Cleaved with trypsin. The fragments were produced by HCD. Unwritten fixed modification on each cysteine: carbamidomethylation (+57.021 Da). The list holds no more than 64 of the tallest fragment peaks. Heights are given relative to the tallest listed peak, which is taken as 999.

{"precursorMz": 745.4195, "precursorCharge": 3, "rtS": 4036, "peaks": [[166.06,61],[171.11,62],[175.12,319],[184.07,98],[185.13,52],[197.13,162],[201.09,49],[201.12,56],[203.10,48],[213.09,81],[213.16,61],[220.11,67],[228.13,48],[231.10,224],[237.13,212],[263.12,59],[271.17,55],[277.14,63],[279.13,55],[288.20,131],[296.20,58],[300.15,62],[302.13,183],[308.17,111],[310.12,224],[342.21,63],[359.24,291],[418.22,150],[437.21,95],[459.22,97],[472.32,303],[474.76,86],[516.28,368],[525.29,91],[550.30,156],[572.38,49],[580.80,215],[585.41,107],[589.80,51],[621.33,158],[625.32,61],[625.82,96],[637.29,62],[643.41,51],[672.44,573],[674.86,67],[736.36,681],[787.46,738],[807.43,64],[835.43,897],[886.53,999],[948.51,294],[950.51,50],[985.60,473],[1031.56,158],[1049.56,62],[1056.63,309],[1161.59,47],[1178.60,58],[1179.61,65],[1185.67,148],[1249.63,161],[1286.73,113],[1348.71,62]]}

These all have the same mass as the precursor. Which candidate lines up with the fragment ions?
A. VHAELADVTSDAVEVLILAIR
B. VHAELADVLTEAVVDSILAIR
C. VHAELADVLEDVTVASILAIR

The answer is B. A count of matched b and y ions gives 13 for A, 30 for B and 17 for C.

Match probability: 0.99
Fragment matches: 171.11 is AV internal; 175.12 is y1; 185.13 is LA internal; 201.09 is AE internal; 201.12 is SI internal; 203.10 is TE-CO internal; 213.09 is TE-H2O internal; 213.16 is VL internal; 231.10 is TE internal; 237.13 is b2; 271.17 is y2-NH3; 288.20 is y2; 300.15 is LAD internal; 302.13 is TEA internal; 308.17 is b3; 342.21 is y3-NH3; 359.24 is y3; 418.22 is b8^2; 437.21 is b4; 472.32 is y4; 474.76 is b9^2; 516.28 is b10-H2O^2; 525.29 is b10^2; 550.30 is b5; 580.80 is b11-H2O^2; 585.41 is y5; 589.80 is b11^2; 621.33 is b6; 625.32 is b12^2; 672.44 is y6; 674.86 is b13^2; 736.36 is b7; 787.46 is y7; 807.43 is a8; 835.43 is b8; 886.53 is y8; 948.51 is b9; 985.60 is y9; 1031.56 is b10-H2O; 1049.56 is b10; 1056.63 is y10; 1178.60 is b11; 1179.61 is b11 13C; 1185.67 is y11; 1249.63 is b12; 1286.73 is y12; 1348.71 is b13